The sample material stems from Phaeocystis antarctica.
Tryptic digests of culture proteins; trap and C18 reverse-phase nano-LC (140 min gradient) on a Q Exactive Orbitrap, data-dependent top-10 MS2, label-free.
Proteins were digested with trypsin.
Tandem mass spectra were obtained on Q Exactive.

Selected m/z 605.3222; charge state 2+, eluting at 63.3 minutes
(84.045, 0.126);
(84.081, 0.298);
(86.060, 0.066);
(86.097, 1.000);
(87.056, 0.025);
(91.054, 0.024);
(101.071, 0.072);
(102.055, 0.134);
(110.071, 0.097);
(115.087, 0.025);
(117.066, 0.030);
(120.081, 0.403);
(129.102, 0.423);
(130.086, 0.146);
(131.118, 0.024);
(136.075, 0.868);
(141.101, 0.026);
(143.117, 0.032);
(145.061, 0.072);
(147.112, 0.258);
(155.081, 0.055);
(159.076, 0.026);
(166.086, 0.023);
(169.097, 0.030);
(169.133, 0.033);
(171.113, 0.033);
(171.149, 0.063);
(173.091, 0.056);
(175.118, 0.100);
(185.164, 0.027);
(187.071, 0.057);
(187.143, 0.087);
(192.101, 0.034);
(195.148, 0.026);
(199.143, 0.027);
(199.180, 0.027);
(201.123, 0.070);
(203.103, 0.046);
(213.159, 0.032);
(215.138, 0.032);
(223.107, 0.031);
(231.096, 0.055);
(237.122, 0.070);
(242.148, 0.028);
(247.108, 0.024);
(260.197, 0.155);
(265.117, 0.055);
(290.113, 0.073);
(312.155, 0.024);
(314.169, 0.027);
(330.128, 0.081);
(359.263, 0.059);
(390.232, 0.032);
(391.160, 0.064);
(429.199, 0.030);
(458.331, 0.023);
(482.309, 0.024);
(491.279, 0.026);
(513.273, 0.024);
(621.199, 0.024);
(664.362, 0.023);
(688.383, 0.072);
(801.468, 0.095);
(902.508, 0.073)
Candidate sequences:
* GSYTIDDVVLK: almost certain, 99%
Modified residues: none
Molecular formula: C54H88N12O19
Calculated mass: 1208.6289 Da
Matched intensity: 68%
Bonds covered: 8 of 10
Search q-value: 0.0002
Taxon: Phaeocystis antarctica
Observed mass: 1208.630 Da
Assignments: immonium L/I at 86.10 | immonium Y at 136.08 | y1-H2O at 129.10 | immonium K-NH3 at 84.08 | y1 at 147.11 | y2 at 260.20 | y1-NH3 at 130.09 | y7 at 801.47 | int(TI-CO) at 187.14 | int(DDV) at 330.13 | b3-H2O at 290.11 | y8 at 902.51 | y6 at 688.38 | b2 at 145.06 | int(YT-CO) at 237.12 | b4-H2O at 391.16 | int(VV-CO) at 171.15 | y3 at 359.26 | int(YT) at 265.12 | int(TI) at 215.14 | int(VL) at 213.16 | int(DDVV) at 429.20 | a2 at 117.07 | int(DVV) at 314.17 | int(VL-CO) at 185.16 | int(VV) at 199.14 | int(YT-H2O) at 247.11 | y4 at 458.33